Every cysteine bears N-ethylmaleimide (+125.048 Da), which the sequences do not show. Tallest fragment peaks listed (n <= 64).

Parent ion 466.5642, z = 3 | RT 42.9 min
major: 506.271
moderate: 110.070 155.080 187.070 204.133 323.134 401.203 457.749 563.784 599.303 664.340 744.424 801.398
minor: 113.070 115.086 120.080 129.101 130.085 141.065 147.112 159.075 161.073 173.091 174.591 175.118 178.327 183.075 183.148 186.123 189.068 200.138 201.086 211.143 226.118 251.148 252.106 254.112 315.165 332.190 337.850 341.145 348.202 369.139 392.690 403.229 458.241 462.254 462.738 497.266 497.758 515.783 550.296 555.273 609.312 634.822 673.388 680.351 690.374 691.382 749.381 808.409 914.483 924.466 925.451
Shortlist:
* EAADPLHNFAQGK, probability 99%
PTMs: none; Chemical formula: C61H92N18O20; Calculated monoisotopic mass: 1396.6735 Da; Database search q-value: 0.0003; Order not shown by the fragments: none
Assigned peaks:
mz,ion
147.112,y1 +K
204.133,y2 +G
332.190,y3 +Q
403.229,y4 +A
550.296,y5 +F
664.340,y6 +N
801.398,y7 +H
401.203,y7^2
914.483,y8 +L
457.749,y8^2
506.271,y9^2 +P
563.784,y10^2 +D
599.303,y11^2 +A
634.822,y12^2 +A
201.086,b2 +EA
129.101,y1-H2O
130.085,y1-NH3
186.123,y2-H2O
315.165,y3-NH3
392.690,y7-NH3^2
497.758,y9-NH3^2
555.273,y10-NH3^2
183.075,b2-H2O
254.112,b3-H2O
369.139,b4-H2O
173.091,a2
159.075,internal-AD-CO
183.148,internal-PL-CO
187.070,internal-AD
211.143,internal-PL
251.148,internal-LH
252.106,internal-HN
348.202,internal-PLH
609.312,internal-PLHNF
680.351,internal-PLHNFA
110.070,H immonium
120.080,F immonium

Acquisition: Organisms in this study: Yarrowia lipolytica and Rhodotorula toruloides. Conditions of this sample: strain: IFO0880; material: cells; method: label-free data-dependent acquisition, Orbitrap Fusion Lumos. Proteolytic enzyme: trypsin. The fragmentation method was HCD.